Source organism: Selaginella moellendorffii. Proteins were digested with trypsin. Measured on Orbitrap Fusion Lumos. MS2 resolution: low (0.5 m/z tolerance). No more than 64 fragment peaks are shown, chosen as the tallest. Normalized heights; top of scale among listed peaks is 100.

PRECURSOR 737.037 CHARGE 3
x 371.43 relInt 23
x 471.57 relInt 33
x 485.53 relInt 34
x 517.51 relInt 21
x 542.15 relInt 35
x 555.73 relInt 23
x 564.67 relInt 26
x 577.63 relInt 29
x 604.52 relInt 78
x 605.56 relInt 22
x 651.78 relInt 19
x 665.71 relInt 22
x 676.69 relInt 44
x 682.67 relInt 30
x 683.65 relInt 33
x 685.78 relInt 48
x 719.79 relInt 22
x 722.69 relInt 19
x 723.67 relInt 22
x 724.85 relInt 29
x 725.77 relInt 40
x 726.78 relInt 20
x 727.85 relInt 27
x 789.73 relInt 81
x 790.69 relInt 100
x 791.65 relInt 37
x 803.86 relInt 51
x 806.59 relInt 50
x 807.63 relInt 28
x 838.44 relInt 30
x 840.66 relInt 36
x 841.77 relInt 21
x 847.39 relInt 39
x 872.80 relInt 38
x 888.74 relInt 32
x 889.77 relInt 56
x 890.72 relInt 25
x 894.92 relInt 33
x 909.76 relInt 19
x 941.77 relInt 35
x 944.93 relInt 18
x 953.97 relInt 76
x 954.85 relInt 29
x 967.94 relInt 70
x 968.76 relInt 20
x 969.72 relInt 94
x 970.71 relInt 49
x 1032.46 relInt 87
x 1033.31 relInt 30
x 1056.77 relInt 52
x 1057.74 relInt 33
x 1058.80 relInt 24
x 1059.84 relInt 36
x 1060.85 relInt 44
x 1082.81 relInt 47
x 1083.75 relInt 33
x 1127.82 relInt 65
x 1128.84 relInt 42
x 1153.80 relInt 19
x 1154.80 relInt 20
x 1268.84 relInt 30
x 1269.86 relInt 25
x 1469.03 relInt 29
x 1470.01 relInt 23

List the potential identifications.
FRPFEEYIADTVHSLQEK (secure)

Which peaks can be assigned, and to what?
y6 2+ = 371.43, y8 2+ = 471.57, b7 2+ = 485.53, y4 = 517.51, b8 2+ = 542.15, y10-H2O 2+ = 555.73, y10 2+ = 564.67, b9 2+ = 577.63, y5 = 604.52, y5 M+1 = 605.56, b11 2+ = 685.78, y6-H2O = 723.67, b13 2+ = 803.86, b6 = 806.59, b6 M+1 = 807.63, y7 = 840.66, y7 M+1 = 841.77, b14 2+ = 847.39, y8 = 941.77, y16 2+ = 953.97, b16 2+ = 967.94, b7 = 969.72, b7 M+1 = 970.71, b17 2+ = 1032.46, y9 = 1056.77, y9 M+1 = 1057.74, b8 = 1082.81, b8 M+1 = 1083.75, y10 = 1127.82, y10 M+1 = 1128.84, b9 = 1153.80, b10 = 1268.84, b10 M+1 = 1269.86, b12 = 1469.03, b12 M+1 = 1470.01

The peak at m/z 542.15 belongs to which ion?
The peak at m/z 542.15 is assigned to b8 2+, which represents the first 8 residues (FRPFEEYI), charge 2+.